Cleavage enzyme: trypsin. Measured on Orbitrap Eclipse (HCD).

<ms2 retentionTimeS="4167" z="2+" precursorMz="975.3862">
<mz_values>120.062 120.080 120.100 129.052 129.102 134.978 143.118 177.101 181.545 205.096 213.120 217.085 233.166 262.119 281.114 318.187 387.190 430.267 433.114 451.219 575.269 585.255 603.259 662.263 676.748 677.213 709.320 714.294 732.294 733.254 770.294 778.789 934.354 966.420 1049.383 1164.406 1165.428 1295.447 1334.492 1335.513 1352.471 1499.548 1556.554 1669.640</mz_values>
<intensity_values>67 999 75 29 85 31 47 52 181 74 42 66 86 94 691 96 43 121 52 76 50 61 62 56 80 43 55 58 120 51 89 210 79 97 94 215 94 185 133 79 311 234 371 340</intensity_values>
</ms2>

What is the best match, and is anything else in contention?
1) KEESEESDDDMGFGLFD (confidence 99%)

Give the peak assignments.
F immonium 120.080
internal-GF-CO 177.101
internal-GF 205.096
internal-GFG 262.119
y2 281.114
b3 387.190
internal-SDDD 433.114
y4 451.219
b5-H2O 585.255
b5 603.259
b12^2 676.748
b6-H2O 714.294
b6 732.294
b14^2 778.789
b8 934.354
b9 1049.383
b10 1164.406
b11 1295.447
b12-H2O 1334.492
b12 1352.471
b13 1499.548
b14 1556.554
b15 1669.640

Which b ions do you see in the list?
b3, b5, b6, b8, b9, b10, b11, b12, b13, b14 and b15.

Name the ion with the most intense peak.
mz=120.080; ion=F immonium; description=the immonium ion of phenylalanine